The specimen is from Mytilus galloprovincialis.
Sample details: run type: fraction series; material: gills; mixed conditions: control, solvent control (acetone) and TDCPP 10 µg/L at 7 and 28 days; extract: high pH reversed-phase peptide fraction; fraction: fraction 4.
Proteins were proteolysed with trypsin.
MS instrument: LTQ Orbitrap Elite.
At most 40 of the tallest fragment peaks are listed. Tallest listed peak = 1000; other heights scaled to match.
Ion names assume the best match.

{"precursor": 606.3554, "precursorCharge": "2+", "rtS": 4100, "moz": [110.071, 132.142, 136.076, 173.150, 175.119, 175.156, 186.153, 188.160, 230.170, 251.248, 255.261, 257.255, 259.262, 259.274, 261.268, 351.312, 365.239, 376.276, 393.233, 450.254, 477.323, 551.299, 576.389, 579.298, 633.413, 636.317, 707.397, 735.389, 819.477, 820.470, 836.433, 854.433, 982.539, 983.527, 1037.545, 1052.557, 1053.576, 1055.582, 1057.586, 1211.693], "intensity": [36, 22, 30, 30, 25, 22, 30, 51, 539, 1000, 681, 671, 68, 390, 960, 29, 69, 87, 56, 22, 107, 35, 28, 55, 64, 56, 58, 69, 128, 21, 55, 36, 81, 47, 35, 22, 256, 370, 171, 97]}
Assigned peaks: y1 +K(tmt) at 376.276; y2 +T at 477.323; y3 +V at 576.389; y4 +G at 633.413; y6 +GE at 819.477; b1 +(tmt)-Y at 393.233; b2 +G at 450.254; b3 +E at 579.298; b4 +G at 636.317; b5 +V at 735.389; b6 +T at 836.433; a1 at 365.239; a3 at 551.299; a5 at 707.397; Y immonium at 136.076; whole tag at 230.170
Ranked matches:
  (tmt)-YGEGVTK(tmt) (prob. 0.90)
Theoretical neutral mass: 1210.6963 Da | Backbone bonds with an ion: 6 of 6 | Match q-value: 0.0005 | From protein: Hydroxyacid-oxoacid transhydrogenase (MGAL_10B011767, A0A8B6DRB8) | Protein positions: 57-63 | Observed mass: 1210.696 Da